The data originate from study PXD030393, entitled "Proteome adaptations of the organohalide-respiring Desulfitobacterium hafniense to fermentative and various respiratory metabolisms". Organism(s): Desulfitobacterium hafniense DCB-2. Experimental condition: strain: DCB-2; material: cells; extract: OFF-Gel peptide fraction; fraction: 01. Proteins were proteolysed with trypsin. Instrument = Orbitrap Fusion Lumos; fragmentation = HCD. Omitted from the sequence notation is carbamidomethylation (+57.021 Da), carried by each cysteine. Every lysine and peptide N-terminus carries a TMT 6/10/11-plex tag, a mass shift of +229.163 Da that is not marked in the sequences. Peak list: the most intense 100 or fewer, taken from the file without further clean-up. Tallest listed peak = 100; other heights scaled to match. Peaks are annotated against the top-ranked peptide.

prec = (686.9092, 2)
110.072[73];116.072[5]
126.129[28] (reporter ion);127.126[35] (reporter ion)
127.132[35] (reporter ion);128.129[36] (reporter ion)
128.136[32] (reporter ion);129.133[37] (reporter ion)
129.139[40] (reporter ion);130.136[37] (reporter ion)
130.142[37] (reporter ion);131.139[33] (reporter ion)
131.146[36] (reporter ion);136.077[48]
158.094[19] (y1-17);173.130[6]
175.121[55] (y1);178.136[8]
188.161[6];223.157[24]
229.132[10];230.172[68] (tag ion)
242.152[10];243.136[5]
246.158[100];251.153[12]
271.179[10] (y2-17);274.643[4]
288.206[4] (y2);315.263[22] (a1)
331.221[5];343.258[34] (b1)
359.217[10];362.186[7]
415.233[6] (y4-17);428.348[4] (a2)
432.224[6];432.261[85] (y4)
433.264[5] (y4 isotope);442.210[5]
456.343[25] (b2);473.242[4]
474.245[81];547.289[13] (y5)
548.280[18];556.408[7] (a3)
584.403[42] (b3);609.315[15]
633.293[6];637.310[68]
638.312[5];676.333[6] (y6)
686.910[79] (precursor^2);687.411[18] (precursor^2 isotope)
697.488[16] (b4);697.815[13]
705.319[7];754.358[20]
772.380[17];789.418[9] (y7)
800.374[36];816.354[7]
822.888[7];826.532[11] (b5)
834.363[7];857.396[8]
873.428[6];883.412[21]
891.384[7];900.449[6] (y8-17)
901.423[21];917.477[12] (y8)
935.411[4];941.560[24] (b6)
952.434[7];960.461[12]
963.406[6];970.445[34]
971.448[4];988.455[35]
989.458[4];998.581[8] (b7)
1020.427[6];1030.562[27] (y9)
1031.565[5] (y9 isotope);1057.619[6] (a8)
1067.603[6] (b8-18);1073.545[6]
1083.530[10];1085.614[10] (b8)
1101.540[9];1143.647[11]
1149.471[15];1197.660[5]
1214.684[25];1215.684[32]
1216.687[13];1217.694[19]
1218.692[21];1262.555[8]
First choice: LLQIEDGSLR, 0.99
Modifications: only the fixed ones
Theoretical neutral mass: 1371.7925 Da
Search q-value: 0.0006
Taxon: Desulfitobacterium hafniense
Specificity: one end was not made by the enzyme